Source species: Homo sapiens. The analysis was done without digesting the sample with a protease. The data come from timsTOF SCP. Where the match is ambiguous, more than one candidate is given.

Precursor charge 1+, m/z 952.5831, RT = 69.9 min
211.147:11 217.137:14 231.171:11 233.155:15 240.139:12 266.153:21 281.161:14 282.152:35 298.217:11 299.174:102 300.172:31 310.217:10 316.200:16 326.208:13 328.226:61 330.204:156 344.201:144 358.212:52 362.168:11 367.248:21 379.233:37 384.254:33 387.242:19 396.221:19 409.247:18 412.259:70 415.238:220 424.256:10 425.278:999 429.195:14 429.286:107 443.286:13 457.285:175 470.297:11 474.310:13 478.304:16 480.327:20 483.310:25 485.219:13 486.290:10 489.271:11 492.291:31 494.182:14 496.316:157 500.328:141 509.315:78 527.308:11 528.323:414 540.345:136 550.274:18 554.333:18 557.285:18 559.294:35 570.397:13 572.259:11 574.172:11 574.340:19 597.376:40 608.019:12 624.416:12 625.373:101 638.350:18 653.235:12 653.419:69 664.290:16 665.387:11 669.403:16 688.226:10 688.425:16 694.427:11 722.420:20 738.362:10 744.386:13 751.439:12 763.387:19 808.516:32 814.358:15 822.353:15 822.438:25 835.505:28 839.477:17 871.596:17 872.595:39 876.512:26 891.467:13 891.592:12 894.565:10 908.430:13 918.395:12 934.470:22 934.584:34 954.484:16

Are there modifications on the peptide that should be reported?
Negative.

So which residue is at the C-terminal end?
The residue is valine (V).

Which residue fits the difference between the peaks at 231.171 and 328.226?
The gap comes to 97.055. The residue that fits is proline (P), residue mass 97.053.

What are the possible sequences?
IPFVAPPLV - 99%

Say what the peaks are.
m/z 211.147: b2+
m/z 231.171: y2+
m/z 266.153: int(APP)
m/z 310.217: y3-H2O+
m/z 328.226: y3+
m/z 344.201: int(PFV)
m/z 358.212: b3+
m/z 379.233: int(APPL)
m/z 415.238: int(PFVA)
m/z 425.278: y4+
m/z 429.286: a4+
m/z 457.285: b4+
m/z 496.316: y5+
m/z 500.328: a5+
m/z 528.323: b5+
m/z 597.376: a6+
m/z 625.373: b6+
m/z 694.427: a7+
m/z 722.420: b7+
m/z 835.505: b8+
m/z 934.584: precursor-H2O+
Probable second peptide in the scan: NAIIPLPTI (1+), giving y2+ 233.155, b3+ 299.174, y3+ 330.204, b4+ 412.259, y4+ 443.286, b5+ 509.315, y5+ 540.345, y6+ 653.419